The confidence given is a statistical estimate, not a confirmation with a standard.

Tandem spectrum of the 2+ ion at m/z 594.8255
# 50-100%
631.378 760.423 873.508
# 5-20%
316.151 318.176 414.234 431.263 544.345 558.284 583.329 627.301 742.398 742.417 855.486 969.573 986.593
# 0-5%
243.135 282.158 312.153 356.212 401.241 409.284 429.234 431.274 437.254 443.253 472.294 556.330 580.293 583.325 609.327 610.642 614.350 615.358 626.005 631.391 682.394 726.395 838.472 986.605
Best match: SDILESLLNGK
Probability: 99%
Lower-ranked matches: none in contention
Calculated mass: 1187.6398 Da; Intensity explained: 81%; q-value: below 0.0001; Source protein: Type VI secretion system needle protein Hcp (D1631_07655, A0A3M7TE71); Neutral mass: 1187.636 Da; Order taken from the database: S1-D2, N9-K11
Fragment matches:
* 243.14 = internal LE
* 316.15 = b3
* 318.18 = y3
* 401.24 = a4
* 414.23 = y4-NH3
* 429.23 = b4
* 431.26 = y4
* 437.25 = y8²⁺
* 443.25 = internal ILES
* 544.35 = y5
* 558.28 = b5
* 614.35 = y6-NH3
* 627.30 = b6-H2O
* 631.38 = y6
* 742.42 = y7-H2O
* 760.42 = y7
* 855.49 = y8-H2O
* 873.51 = y8
* 969.57 = y9-NH3
* 986.59 = y9

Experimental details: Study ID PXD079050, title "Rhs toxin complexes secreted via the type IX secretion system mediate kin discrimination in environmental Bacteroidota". Sample organism: Chryseobacterium nematophagum. The sample: material: culture supernatant (secreted proteins); time: overnight culture; extract: TCA precipitation. Proteins were subjected to digestion with trypsin. MS/MS acquired on timsTOF HT.